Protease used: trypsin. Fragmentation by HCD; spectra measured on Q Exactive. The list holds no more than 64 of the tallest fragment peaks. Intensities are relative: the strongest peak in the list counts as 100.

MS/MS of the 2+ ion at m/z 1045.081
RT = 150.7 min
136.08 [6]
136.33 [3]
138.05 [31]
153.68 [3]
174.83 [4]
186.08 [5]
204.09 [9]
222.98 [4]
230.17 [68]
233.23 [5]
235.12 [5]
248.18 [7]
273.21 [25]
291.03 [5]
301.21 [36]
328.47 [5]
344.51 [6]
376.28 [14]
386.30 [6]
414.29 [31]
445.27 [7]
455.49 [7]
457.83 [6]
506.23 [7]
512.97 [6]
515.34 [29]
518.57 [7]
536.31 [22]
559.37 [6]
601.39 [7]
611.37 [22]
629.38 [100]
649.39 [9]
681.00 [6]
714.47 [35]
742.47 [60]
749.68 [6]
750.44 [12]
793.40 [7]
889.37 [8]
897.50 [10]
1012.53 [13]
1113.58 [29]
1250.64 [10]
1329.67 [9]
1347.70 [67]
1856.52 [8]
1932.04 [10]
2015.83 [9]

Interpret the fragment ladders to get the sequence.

For the precursor at m/z 1045.081 in charge state 2+, the neutral mass is 2088.147 Da.

The y series is read from the C-terminus and starts from water plus a proton (19.018):
y1 376.28: +357.26 = K(+229.16)
y2 536.31: +160.03 = C(+57.02)
y3 649.39: +113.08 = L/I
y4 750.44: +101.05 = T
y5 897.50: +147.06 = F
y6 1012.53: +115.03 = D
y7 1113.58: +101.05 = T
y8 1250.64: +137.06 = H
y9 1347.70: +97.06 = P
From the last y ion to the whole peptide (MH+): 741.45 = a gap of unknown composition

b ladder (N-terminus first), start = proton (1.007):
b1 301.21: +300.20 = A with the terminal +229.16
b2 414.29: +113.08 = L/I
b3 515.34: +101.05 = T
b4 629.38: +114.04 = N
b5 742.47: +113.09 = L/I

Result: (tmt)-ALTNLPHTDFTLC(cam)K(tmt), 2088.144 Da (calculated). The ladders do not distinguish L from I.

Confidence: 0.99
Peak labels: 629.38 b4 | 230.17 cleaved tag | 1347.70 y9 | 742.47 b5 | 301.21 b1 | 714.47 a5 | 414.29 b2 | 515.34 b3 | 1113.58 y7 | 273.21 a1 | 611.37 b4-H2O | 536.31 y2 | 376.28 y1 | 1012.53 y6 | 750.44 y4 | 897.50 y5 | 1250.64 y8 | 649.39 y3 | 1329.67 y9-H2O | 601.39 a4 | 386.30 a2 | 235.12 int(PH)